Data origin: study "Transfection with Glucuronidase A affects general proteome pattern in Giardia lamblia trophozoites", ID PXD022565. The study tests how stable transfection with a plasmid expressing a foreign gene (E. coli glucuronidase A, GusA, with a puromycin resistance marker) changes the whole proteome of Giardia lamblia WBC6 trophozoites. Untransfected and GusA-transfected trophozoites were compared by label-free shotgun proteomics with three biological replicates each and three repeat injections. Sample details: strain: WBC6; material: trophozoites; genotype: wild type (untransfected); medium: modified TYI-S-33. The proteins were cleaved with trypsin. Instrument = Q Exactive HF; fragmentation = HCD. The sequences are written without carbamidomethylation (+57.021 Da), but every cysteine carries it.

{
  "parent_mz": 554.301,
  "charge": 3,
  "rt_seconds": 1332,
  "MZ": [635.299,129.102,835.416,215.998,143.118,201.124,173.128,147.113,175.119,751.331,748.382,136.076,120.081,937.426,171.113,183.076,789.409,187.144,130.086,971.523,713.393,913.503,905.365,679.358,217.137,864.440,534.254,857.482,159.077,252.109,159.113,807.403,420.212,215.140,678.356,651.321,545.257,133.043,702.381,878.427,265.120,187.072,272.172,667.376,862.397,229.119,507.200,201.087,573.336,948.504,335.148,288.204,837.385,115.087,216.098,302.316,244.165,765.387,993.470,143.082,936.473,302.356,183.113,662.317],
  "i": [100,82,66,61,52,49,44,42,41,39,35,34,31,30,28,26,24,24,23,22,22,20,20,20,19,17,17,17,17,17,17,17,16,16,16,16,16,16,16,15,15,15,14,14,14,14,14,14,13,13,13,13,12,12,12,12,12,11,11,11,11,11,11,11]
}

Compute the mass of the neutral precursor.
With 1.00728 as the proton mass, (m/z − 1.00728) × 3 = 1659.881 Da.

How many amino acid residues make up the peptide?
A total of 15 residues.

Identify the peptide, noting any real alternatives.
{"KKNNIDLSITNTGDK": 0.99}

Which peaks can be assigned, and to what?
* 129.10 = b2++
* 130.09 = y1-NH3+
* 147.11 = y1+
* 420.21 = y4+
* 534.25 = y5+
* 635.30 = y6+
* 713.39 = b6+
* 748.38 = y7+
* 835.42 = y8+
* 913.50 = b8+
* 948.50 = y9+